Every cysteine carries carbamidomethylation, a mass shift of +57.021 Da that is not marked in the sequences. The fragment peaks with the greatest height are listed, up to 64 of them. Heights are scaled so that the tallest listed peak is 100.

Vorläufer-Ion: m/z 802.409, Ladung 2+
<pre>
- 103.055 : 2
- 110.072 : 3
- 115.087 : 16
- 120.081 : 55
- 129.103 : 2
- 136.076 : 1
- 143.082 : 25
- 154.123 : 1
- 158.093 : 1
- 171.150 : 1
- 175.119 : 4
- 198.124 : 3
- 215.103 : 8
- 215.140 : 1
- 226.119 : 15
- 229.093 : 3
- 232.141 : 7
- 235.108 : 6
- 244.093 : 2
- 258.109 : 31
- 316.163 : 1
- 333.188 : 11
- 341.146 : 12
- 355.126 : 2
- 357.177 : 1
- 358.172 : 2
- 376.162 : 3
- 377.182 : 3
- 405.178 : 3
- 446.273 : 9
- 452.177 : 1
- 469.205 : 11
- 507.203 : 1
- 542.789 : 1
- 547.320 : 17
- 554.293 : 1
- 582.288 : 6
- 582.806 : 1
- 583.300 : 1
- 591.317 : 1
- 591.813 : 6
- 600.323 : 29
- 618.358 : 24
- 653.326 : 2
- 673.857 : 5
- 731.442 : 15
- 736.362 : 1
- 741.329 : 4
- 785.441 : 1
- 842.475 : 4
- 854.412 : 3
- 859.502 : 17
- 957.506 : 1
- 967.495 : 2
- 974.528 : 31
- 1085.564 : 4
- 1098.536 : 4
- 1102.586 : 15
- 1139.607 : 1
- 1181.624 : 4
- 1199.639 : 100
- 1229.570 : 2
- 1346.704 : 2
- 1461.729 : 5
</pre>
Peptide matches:
- (carb)-VDFPQDQLATLTGR (prob. 85%)
Modifications: carbamylation on the N-terminus
Calculated mass: 1602.8002 Da
Backbone bonds with an ion: 13 of 13
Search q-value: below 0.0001
Source protein: Malate dehydrogenase, mitochondrial (Mdh2, P08249)
Precursor neutral mass: 1602.803 Da
Stretches of unproven order: none
Fragment matches:
115.087,a1
120.081,imm(F)
143.082,b1
158.093,y1-NH3
175.119,y1
198.124,int(PQ-CO)
215.140,int(TL)
226.119,int(PQ)
232.141,y2
244.093,int(QD)
258.109,b2
316.163,y3-NH3
333.188,y3
341.146,int(PQD)
357.177,int(DQL)
377.182,a3
405.178,b3
446.273,y4
469.205,int(PQDQ)
542.789,y10-H2O 2+
547.320,y5
582.288,int(PQDQL)
591.317,y11-H2O 2+
591.813,y11-NH3 2+
600.323,y11 2+
618.358,y6
653.326,int(PQDQLA)
673.857,y12 2+
731.442,y7
842.475,y8-NH3
859.502,y8
957.506,y9-NH3
974.528,y9
1085.564,y10-NH3
1102.586,y10
1181.624,y11-H2O
1199.639,y11
1346.704,y12
1461.729,y13

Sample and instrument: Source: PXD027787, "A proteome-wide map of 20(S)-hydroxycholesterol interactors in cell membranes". The sample comes from Mus musculus. The sample: strain: NIH3T3; material: cell lysate; extract: biotinylated 20(S)-hydroxycholesterol probe pulldown. The protein sample was treated with trypsin for digestion. Frag. method: HCD.